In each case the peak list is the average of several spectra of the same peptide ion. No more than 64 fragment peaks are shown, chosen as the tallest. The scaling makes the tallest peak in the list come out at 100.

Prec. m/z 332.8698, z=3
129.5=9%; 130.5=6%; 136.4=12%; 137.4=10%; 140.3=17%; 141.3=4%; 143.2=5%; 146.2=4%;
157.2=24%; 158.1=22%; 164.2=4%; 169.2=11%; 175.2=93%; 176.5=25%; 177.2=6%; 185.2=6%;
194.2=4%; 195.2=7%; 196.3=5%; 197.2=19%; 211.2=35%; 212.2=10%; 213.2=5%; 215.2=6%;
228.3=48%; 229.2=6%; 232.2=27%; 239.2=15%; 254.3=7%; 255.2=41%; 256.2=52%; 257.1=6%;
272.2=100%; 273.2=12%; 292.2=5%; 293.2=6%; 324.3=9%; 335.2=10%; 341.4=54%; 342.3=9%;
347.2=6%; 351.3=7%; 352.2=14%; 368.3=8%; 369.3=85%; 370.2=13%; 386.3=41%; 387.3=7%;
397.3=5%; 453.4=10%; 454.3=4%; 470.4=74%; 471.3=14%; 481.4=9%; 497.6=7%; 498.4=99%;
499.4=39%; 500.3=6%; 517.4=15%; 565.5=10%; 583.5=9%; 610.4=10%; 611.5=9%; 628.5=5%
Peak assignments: y1-H2O+ = 157.2; y1+ = 175.2; a2+ = 228.3; b2-NH3+ = 239.2; y2-NH3+ = 255.2; b2+ = 256.2; y2+ = 272.2; a3+ = 341.4; b3-H2O+ = 351.3; b3-NH3+ = 352.2; b3+ = 369.3; b3+ M+1 = 370.2; y3+ = 386.3; y3+ M+1 = 387.3; b4+ = 498.4; y5-H2O+ = 610.4; y5+ = 628.5
Top candidate: RVLEINPR
How sure: secure
Mods: none; Formula: C43H77N15O12; Backbone bonds with an ion: 6 of 7; Residues whose order the peaks leave open: R1-V2

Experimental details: Sample: Zea mays. Fragmentation technique: HCD. Fragment m/z values are accurate only to about 0.5.